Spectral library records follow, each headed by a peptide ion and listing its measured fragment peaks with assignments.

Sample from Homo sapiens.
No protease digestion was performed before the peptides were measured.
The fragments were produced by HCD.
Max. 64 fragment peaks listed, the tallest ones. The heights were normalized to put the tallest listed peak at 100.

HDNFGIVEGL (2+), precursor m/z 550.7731
120.08 : 16 Imm-F,
129.10 : 11,
132.09 : 4,
132.10 : 61 y1,
136.08 : 19,
143.12 : 36,
167.06 : 3,
169.06 : 6 internal-EG-H2O,
171.11 : 12 y2-H2O,
173.12 : 4,
173.13 : 42,
185.17 : 11 internal-IV-CO,
187.07 : 5 internal-EG,
189.12 : 67 y2,
201.12 : 24 internal-VE-CO,
212.10 : 6,
213.09 : 5,
213.16 : 4 internal-IV,
215.14 : 6,
221.08 : 7,
225.04 : 6,
226.15 : 4,
227.18 : 6,
229.12 : 28 internal-VE,
239.10 : 19,
240.10 : 4,
242.15 : 4,
253.09 : 14 b2,
254.15 : 11,
279.10 : 4,
280.17 : 3,
282.14 : 4,
286.14 : 5 internal-VEG,
299.06 : 7,
300.16 : 21 y3-H2O,
318.17 : 7 y3,
326.17 : 6,
343.20 : 10,
349.12 : 7 b3-H2O,
367.14 : 8 b3,
417.24 : 3 y4,
434.17 : 5 internal-DNFG,
486.20 : 5,
488.20 : 8,
514.20 : 12 b4,
571.23 : 43 b5,
656.31 : 30 a6,
666.30 : 6 b6-H2O,
667.28 : 9 b6-NH3,
670.30 : 4,
684.19 : 5,
684.31 : 100 b6,
737.35 : 3,
738.34 : 3,
755.39 : 13 a7,
756.38 : 3,
765.37 : 4 b7-H2O,
766.35 : 6 b7-NH3,
771.40 : 4,
783.38 : 37 b7,
875.47 : 3,
884.44 : 4,
912.42 : 15 b8,
969.44 : 7 b9
Confidence: 0.99

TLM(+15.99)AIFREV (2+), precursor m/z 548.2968
120.08 : 68 Imm-F,
124.04 : 11,
125.96 : 10,
127.86 : 12,
129.10 : 12,
133.09 : 52,
136.08 : 51,
139.27 : 10,
152.13 : 9,
157.13 : 9,
177.11 : 23,
187.14 : 100 a2,
213.16 : 12,
215.14 : 22 b2,
219.13 : 13,
226.98 : 12,
227.30 : 13,
231.56 : 10,
249.16 : 18,
265.15 : 17,
287.11 : 11,
287.34 : 11,
287.59 : 10,
362.17 : 13 b3,
375.63 : 15,
409.23 : 20,
503.30 : 14,
510.48 : 22,
511.04 : 12,
511.24 : 13,
511.31 : 19,
516.29 : 12 precursor-CH4SO++,
550.29 : 41 y4,
551.29 : 15,
619.88 : 13,
663.39 : 25 y5,
734.41 : 61 y6,
735.44 : 24,
735.88 : 18,
736.92 : 13,
817.45 : 36 y7-CH4SO,
881.46 : 48 y7
Confidence: 0.98

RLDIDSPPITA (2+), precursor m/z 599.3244
120.08 : 51,
127.70 : 8,
127.91 : 7,
129.10 : 46,
136.08 : 13,
147.11 : 7,
152.22 : 7,
173.09 : 7 y2-H2O,
183.08 : 6,
183.15 : 7,
184.16 : 9,
184.17 : 10,
185.16 : 100,
191.10 : 66 y2,
200.10 : 12,
213.16 : 38,
229.12 : 13,
255.17 : 7,
262.14 : 12,
324.15 : 7,
341.22 : 18,
341.68 : 10 b6-H2O++,
347.17 : 13,
363.19 : 14,
375.39 : 6,
375.76 : 9,
375.93 : 10,
376.22 : 8,
376.33 : 7,
384.68 : 8,
385.21 : 17 b3,
390.21 : 14 b7-H2O++,
399.21 : 23 b7++,
446.71 : 9,
447.21 : 15,
483.74 : 47,
498.29 : 21 b4,
510.26 : 25,
534.76 : 8,
554.80 : 8 b10++,
590.58 : 7,
613.33 : 27 b5,
638.31 : 10,
682.35 : 42 b6-H2O,
700.36 : 70 b6,
735.70 : 9,
736.13 : 9,
736.59 : 9,
785.38 : 36,
820.35 : 9,
856.42 : 50,
882.50 : 14,
892.42 : 14,
967.46 : 38,
979.38 : 8,
979.55 : 41 a9,
984.48 : 53,
988.81 : 8,
1007.55 : 52 b9,
1054.09 : 9,
1084.57 : 9,
1122.81 : 8,
1150.27 : 10,
1151.18 : 13
Confidence: 0.99

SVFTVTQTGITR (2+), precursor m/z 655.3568
120.08 : 47 Imm-F,
127.88 : 8,
129.10 : 9,
136.08 : 14,
159.11 : 60 a2,
173.13 : 12,
174.90 : 7,
183.94 : 8,
187.11 : 25 b2,
221.13 : 11 internal-FT-CO,
227.25 : 10,
231.11 : 22 internal-FT-H2O,
249.12 : 14 internal-FT,
274.21 : 7,
287.74 : 9,
287.86 : 10,
375.17 : 9,
375.89 : 10,
382.77 : 7,
405.83 : 8,
417.21 : 25 b4-H2O,
446.27 : 13 y4,
460.99 : 19,
461.98 : 10,
471.97 : 10,
488.98 : 9,
504.98 : 12,
507.00 : 15,
510.51 : 10,
510.85 : 11,
511.39 : 12,
516.99 : 10,
520.98 : 10,
531.99 : 16,
535.00 : 14,
547.32 : 18 y5,
550.00 : 15,
560.00 : 22,
573.02 : 9,
578.01 : 18,
675.38 : 25 y6,
735.14 : 9,
736.02 : 11,
753.04 : 8,
776.42 : 100 y7,
875.49 : 40 y8,
976.54 : 52 y9,
1123.62 : 39 y10,
1150.10 : 10,
1151.03 : 13
Confidence: 0.99

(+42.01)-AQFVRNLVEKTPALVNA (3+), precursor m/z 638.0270
120.08 : 16 Imm-F,
124.04 : 8,
129.10 : 5,
131.07 : 8,
133.09 : 100,
143.11 : 4,
145.06 : 7,
147.05 : 6,
169.10 : 11 internal-PA,
170.04 : 15,
173.13 : 4,
175.10 : 7,
177.11 : 38,
186.09 : 7 y2-H2O,
187.07 : 28 y2-NH3,
199.18 : 6,
200.14 : 4 internal-NL-CO,
204.10 : 33 y2,
214.12 : 8 a2,
221.14 : 7,
228.13 : 4 internal-NL,
240.13 : 4,
242.11 : 12 b2,
270.14 : 4 internal-TPA,
282.18 : 10 internal-PAL,
283.18 : 5,
293.19 : 5,
381.25 : 6 internal-PALV,
389.18 : 4 b3,
436.24 : 5 b7++,
494.28 : 5,
504.31 : 11,
510.95 : 4,
511.22 : 5,
511.32 : 6,
511.51 : 5,
602.38 : 5,
620.39 : 37,
633.84 : 4,
640.37 : 7,
644.36 : 6 b5,
655.86 : 5 b11-H2O++,
664.87 : 9 b11++,
721.42 : 6,
736.70 : 5,
739.43 : 4,
739.92 : 9 b13-H2O++,
748.92 : 10 b13++,
758.40 : 13 b6,
791.46 : 12,
796.45 : 12 y8-NH3,
796.95 : 19 b14-NH3++,
805.46 : 9 b14++,
845.98 : 9 b15-H2O++,
871.48 : 19 b7,
943.54 : 5,
954.51 : 8,
970.55 : 24 b8,
1099.59 : 28 b9,
1116.63 : 10,
1149.31 : 5,
1151.18 : 5,
1227.69 : 7 b10,
1310.71 : 7 b11-H2O
Confidence: 0.99